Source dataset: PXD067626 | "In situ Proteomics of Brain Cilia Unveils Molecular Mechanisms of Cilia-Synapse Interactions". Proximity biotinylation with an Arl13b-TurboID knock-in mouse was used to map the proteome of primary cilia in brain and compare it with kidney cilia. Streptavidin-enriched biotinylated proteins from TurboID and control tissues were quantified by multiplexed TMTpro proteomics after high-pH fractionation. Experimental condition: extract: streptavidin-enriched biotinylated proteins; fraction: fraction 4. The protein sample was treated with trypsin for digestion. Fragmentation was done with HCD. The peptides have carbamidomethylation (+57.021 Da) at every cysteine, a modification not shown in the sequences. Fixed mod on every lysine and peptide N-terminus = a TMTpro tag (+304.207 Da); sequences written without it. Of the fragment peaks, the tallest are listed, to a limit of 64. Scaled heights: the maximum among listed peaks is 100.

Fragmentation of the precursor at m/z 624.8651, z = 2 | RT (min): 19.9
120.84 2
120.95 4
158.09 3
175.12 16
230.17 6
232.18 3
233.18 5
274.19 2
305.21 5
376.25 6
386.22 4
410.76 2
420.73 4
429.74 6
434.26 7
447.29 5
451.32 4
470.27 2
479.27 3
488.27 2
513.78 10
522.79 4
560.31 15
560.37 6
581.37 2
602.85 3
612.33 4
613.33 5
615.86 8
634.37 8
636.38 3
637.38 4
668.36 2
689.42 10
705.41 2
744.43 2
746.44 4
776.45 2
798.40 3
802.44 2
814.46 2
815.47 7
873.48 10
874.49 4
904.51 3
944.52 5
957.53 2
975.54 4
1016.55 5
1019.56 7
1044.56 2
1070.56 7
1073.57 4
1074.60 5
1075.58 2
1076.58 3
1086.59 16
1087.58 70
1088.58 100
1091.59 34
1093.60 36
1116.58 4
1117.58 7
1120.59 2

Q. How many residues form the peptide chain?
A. Residue count: 9.

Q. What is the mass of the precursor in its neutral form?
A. With 1.00728 as the proton mass, (m/z − 1.00728) × 2 = 1247.716 Da.

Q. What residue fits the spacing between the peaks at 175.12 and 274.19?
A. A residue mass of 99.07, that of valine (V), matches the observed gap of 99.07.

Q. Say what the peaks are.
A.
158.09,y1-NH3
175.12,y1
274.19,y2
305.21,whole tag
376.25,b1
447.29,b2
560.31,y5
560.37,b3
615.86,p-H2O++
689.42,b4
746.44,b5
802.44,y7
873.48,y8
874.49,b6
957.53,b7-H2O
975.54,b7
1074.60,b8

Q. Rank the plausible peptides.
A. AAIEGQTVR [very strong, 99%]
Likely also present: EVTAAQVAR (2+), giving b3 634.37, b4 705.41, b5 776.45, y8 815.47, b6 904.51